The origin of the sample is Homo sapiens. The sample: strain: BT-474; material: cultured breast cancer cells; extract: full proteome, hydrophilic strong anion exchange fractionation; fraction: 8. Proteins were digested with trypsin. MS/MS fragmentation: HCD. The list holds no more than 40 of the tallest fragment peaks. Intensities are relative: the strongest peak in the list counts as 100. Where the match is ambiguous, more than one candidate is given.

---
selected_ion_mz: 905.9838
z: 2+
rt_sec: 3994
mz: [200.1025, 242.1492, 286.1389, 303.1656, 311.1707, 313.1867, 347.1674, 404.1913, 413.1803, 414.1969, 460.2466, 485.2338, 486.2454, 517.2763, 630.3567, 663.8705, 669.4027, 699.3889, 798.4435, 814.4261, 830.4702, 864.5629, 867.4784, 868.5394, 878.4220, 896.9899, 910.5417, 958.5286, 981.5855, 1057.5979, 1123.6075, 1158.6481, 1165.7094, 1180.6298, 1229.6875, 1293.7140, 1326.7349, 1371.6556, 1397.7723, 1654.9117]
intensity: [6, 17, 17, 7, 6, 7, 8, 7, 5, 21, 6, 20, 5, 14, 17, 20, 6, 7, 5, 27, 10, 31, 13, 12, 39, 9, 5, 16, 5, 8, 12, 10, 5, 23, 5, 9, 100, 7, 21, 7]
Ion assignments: y13 (1326.7349), y14 (1397.7723), b3 (414.1969), b4 (485.2338), y13++ (663.8705), int LQ (242.1492), b2 (286.1389), y6 (630.3567), y9 (958.5286), y8 (830.4702), y11 (1158.6481), y3 (347.1674), y10 (1057.5979), y14++ (699.3889), int LQA (313.1867), y4 (460.2466), int QA (200.1025), y12 (1229.6875)
Proposed sequence: [Carbamyl]-ELQAPATVQSLGLLGDR, 0.99
Elemental formula: C77H131N23O27
Calculated mass: 1809.9585 Da
Error: -3.0 ppm
Intensity explained: 55%
Cleavages seen: 11 of 16
Source protein: Serine/threonine-protein kinase MRCK gamma (CDC42BPG, Q6DT37)